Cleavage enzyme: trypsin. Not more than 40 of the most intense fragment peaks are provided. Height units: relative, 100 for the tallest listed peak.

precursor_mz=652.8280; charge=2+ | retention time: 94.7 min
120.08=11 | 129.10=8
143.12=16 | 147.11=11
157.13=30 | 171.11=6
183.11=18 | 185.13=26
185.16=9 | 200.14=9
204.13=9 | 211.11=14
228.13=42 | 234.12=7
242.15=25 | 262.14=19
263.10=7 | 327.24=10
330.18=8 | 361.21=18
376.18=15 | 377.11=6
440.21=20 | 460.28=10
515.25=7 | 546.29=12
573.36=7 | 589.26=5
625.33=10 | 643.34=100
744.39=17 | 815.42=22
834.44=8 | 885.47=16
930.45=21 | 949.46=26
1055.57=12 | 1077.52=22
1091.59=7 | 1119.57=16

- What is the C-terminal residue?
  The residue is lysine (K).

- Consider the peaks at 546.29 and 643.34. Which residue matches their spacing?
  The gap equals 97.05 and corresponds to proline (P), which has a residue mass of 97.05.

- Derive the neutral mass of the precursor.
  1303.641 Da. Working: subtract the proton mass 1.00728 from the m/z, then multiply by 2.

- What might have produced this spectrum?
  LNFDATPGLGN[Deamidated]GK (prob. 95%)

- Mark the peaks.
  imm(F) = 120.08, y1-18 = 129.10, int. GL-28 = 143.12, y1 = 147.11, int. GL = 171.11, a2 = 200.14, y2 = 204.13, b2-17 = 211.11, b2 = 228.13, int. FD = 263.10, y4 = 376.18, int. PGLGN[Deamidated] = 440.21, y6 = 546.29, y7 = 643.34, y8 = 744.39, y9 = 815.42, y10 = 930.45, y11 = 1077.52